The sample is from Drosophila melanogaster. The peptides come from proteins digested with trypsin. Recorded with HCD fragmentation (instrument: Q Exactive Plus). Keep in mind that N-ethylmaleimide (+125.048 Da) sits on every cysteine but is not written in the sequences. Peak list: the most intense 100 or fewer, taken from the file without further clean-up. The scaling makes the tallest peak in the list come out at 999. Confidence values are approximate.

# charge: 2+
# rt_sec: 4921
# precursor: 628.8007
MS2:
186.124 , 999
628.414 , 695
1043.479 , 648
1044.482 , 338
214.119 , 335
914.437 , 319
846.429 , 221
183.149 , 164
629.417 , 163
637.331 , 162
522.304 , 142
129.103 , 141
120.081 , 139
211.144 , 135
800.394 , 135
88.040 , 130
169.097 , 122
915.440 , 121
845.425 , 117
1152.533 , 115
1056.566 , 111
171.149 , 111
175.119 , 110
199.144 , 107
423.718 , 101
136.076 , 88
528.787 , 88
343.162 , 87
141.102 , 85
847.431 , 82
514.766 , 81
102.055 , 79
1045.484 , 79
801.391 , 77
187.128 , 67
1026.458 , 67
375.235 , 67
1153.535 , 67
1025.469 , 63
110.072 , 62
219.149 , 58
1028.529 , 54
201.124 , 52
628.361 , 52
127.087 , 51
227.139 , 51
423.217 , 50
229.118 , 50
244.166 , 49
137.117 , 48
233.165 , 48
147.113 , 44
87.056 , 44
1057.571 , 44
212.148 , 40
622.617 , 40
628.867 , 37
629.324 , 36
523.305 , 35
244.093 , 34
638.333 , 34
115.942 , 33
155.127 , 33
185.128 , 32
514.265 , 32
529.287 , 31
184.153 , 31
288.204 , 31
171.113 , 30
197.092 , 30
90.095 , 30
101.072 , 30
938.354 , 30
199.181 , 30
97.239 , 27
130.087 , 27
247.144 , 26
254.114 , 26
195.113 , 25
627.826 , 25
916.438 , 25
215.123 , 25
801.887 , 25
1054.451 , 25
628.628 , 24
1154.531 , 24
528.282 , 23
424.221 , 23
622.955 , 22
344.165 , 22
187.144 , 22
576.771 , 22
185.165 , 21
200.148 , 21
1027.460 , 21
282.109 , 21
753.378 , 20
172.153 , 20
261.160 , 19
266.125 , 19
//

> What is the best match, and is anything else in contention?
NVENYDFSLR
Probability correct: 99%

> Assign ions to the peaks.
87.056  a1
88.040  imm(D)
102.055  imm(E)
120.081  imm(F)
136.076  imm(Y)
175.119  y1
186.124  a2
187.128  a2 iso1
197.092  b2-NH3
201.124  internal SL
214.119  b2
215.123  b2 iso1
229.118  internal VE
244.093  internal EN
288.204  y2
343.162  b3
344.165  b3 iso1
375.235  y3
522.304  y4
523.305  y4 iso1
637.331  y5
638.333  y5 iso1
800.394  y6
801.391  y6 iso1
914.437  y7
915.440  y7 iso1
916.438  y7 iso2
1025.469  y8-H2O
1026.458  y8-NH3
1027.460  y8-NH3 iso1
1043.479  y8
1044.482  y8 iso1
1045.484  y8 iso2

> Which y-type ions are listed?
y1, y2, y3, y4, y5, y6, y7 and y8.

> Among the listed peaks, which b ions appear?
b2 and b3.

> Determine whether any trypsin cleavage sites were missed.
No site was missed.